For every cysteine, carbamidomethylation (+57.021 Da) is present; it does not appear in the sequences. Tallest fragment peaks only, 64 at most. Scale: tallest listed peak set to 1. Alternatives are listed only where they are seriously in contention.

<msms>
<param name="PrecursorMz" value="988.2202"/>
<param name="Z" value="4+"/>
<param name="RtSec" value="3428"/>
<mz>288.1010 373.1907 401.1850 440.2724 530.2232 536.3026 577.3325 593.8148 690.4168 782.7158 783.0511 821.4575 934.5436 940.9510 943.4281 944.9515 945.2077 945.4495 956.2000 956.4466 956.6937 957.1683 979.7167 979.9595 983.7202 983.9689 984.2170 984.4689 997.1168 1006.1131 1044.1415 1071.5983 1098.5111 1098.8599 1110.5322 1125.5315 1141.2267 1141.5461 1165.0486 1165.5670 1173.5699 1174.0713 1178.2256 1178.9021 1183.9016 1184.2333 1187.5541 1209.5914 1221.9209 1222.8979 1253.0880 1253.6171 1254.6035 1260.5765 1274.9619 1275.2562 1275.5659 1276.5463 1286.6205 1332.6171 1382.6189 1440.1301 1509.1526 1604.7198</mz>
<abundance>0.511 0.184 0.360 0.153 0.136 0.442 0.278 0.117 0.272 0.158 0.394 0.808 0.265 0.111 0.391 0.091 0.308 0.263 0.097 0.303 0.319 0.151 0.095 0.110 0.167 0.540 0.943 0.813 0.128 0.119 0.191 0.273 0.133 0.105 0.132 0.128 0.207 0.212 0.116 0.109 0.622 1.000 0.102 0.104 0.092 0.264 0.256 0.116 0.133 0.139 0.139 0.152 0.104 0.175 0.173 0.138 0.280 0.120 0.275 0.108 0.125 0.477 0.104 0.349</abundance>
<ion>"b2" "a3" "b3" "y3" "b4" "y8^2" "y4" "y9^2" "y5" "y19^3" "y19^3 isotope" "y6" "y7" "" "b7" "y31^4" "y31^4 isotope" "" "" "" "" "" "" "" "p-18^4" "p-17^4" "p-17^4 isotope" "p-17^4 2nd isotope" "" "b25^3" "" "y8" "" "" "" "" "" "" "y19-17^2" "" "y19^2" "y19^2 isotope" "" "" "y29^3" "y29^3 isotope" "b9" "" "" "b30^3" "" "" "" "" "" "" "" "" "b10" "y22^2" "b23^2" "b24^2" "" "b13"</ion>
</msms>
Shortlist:
1. [Acetyl]-MNLEQERPFVCSAPGCSQRFPTEDHLMIHRHK | 90%
Monoisotopic mass: 3948.8393 Da; Precursor error: +3.1 ppm; Explained intensity: 71%; Cleavages seen: 16 of 31; Source protein: Cyclic AMP-responsive element-binding protein 5 (CREB5, Q02930); Location: 8-39; Precursor neutral mass: 3948.852 Da

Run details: Biological source: Homo sapiens. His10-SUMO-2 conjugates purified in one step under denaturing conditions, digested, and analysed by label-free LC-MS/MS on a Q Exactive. Experimental condition: strain: U2OS; treatment: untreated; time: 0 h; extract: His10-SUMO-2 conjugate purification (denaturing). Proteins were subjected to digestion with trypsin. The peptide ions were fragmented by HCD.